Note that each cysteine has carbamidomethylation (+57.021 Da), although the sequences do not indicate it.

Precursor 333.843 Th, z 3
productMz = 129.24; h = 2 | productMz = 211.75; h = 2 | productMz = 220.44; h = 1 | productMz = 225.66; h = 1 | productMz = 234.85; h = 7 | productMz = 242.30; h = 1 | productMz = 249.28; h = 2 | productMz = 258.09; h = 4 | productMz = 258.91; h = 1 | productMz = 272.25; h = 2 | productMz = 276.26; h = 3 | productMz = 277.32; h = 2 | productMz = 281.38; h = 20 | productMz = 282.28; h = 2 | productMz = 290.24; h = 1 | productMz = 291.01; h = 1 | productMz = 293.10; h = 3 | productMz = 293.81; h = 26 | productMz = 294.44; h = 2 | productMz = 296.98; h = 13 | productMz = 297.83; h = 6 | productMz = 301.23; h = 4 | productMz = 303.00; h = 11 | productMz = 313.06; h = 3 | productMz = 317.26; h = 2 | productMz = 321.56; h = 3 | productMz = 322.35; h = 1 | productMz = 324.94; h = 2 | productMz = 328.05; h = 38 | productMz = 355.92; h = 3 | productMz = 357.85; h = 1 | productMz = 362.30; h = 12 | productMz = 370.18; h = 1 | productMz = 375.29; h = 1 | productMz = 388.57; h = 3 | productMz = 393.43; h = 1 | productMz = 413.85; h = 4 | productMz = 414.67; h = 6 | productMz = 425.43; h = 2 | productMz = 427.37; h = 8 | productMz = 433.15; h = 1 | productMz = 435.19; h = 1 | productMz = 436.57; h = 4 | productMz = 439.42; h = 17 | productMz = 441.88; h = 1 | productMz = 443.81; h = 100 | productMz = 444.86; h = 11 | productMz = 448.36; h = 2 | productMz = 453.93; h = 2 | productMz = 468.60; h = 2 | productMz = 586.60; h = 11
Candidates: no peptide assigned
Neutral mass: 998.507 Da

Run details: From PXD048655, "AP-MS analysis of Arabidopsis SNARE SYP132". In terms of species, the sample is from Arabidopsis thaliana. Experimental condition: material: plasma membrane fraction, GFP-trap co-immunoprecipitate. For digestion, trypsin was used. The spectra come from LTQ Orbitrap Elite, and fragmentation was by CID. Fragment masses are of low resolution, good to about 0.5 m/z.